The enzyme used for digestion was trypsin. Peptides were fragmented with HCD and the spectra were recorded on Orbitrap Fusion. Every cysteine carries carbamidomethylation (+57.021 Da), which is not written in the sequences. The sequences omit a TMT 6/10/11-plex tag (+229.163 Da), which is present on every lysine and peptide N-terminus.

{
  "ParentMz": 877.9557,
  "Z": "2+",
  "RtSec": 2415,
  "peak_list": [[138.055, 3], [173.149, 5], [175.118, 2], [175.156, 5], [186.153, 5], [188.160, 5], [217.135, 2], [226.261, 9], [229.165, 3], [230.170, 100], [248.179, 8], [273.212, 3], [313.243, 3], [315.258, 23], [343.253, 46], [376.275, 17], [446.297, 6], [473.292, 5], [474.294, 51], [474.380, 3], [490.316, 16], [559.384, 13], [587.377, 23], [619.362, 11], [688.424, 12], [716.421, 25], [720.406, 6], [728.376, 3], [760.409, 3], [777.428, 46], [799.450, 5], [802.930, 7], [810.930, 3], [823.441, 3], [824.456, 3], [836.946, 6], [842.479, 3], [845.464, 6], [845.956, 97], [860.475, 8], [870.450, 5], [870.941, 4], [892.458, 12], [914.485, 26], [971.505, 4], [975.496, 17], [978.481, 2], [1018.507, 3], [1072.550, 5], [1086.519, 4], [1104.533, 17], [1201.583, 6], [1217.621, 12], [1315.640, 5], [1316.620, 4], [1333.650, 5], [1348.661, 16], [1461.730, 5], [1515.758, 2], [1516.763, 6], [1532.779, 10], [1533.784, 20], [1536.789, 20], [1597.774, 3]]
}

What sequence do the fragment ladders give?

The 2+ precursor ion, m/z 877.9557, has neutral mass 1753.897 Da.

We read the y series from the C-terminus, starting from water plus a proton (19.018):
y1 376.275: +357.257 = K(+229.16)
y2 490.316: +114.041 = N
y3 619.362: +129.046 = E
y4 720.406: +101.044 = T
y5 777.428: +57.022 = G
y6 892.458: +115.030 = D
Last y ion to whole peptide (MH+): 862.45 = a stretch that the mass alone does not identify

b ladder, starting at 1.007 for a proton, read from the N-terminus:
b1 343.253: +342.246 = L/I with the terminal +229.16
b2 474.294: +131.041 = M
b3 587.377: +113.083 = L/I
b4 716.421: +129.044 = E
b6 978.481: +262.060 = a gap that may be D + M(+15.99) (this step gives no order)

b 716.421 plus y 892.458 differs from the neutral mass plus two protons by 147.03 = M(+15.99)

The peptide in the match is LMIEM(+15.99)DGTENK, at 1753.900 Da by calculation. The steps do not tell L from I, so the letters chosen there are not shown by the ladders.

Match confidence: firm
Matched peaks:
| m/z | ion |
|---|---|
| 230.17 | tag ion |
| 315.26 | a1 |
| 343.25 | b1 |
| 376.28 | y1 |
| 446.30 | a2 |
| 473.29 | y2-NH3 |
| 474.29 | b2 |
| 490.32 | y2 |
| 559.38 | a3 |
| 587.38 | b3 |
| 619.36 | y3 |
| 688.42 | a4 |
| 716.42 | b4 |
| 720.41 | y4 |
| 777.43 | y5 |
| 845.96 | prec-CH4SO++ |
| 892.46 | y6 |
| 914.49 | b6-CH4SO |
| 971.51 | b7-CH4SO |
| 975.50 | y7-CH4SO |
| 978.48 | b6 |
| 1072.55 | b8-CH4SO |
| 1104.53 | y8-CH4SO |
| 1217.62 | y9-CH4SO |
| 1315.64 | b10-CH4SO |
| 1348.66 | y10-CH4SO |